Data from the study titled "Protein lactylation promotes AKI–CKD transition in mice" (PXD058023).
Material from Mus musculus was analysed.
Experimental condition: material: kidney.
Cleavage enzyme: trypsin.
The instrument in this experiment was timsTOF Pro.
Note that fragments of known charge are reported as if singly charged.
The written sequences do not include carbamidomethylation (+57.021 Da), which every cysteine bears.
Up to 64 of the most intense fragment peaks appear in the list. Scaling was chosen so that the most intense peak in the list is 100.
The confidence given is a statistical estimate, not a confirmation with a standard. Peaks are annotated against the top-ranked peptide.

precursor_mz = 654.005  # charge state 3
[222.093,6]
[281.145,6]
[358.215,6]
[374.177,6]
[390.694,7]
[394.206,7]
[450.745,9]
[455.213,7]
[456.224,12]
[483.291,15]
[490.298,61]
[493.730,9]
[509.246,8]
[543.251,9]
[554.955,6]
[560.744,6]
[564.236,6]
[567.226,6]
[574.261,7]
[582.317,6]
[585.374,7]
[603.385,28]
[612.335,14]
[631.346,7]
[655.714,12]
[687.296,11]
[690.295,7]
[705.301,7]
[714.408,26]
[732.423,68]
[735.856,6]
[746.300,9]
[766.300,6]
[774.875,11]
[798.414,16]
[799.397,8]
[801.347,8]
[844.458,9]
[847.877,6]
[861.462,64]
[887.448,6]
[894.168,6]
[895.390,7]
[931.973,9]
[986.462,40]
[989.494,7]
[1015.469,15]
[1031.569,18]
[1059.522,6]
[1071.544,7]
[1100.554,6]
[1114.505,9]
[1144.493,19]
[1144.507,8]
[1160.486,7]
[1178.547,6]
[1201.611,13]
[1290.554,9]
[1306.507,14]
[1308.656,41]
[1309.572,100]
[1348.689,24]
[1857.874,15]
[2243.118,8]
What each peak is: y3 +TK[hydroxyisobutyryl]R = 490.298 | y4 +I = 603.385 | y5 +E = 732.423 | y6 +E = 861.462 | y8 +GL = 1031.569 | y11 +EGM = 1348.689 | y13++ +AE = 774.875 | b6 = 483.291 | b7 +E = 612.335 | b11 = 986.462 | y4-H2O = 585.374 | y5-H2O = 714.408 | y10-H2O = 1201.611
Top candidate: VAGALAEEGMGLEEITK[hydroxyisobutyryl]R, 0.90
Formula: C83H142N22O30S; Calculated monoisotopic mass: 1958.9983 Da; Bond coverage: 9 of 17; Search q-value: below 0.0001; Protein match: Triokinase/FMN cyclase (Tkfc, Q8VC30); Taxon: Mus musculus; Observed mass: 1958.993 Da; Order not fixed by the main ion series: V1-L5, E8-M10, T16-R18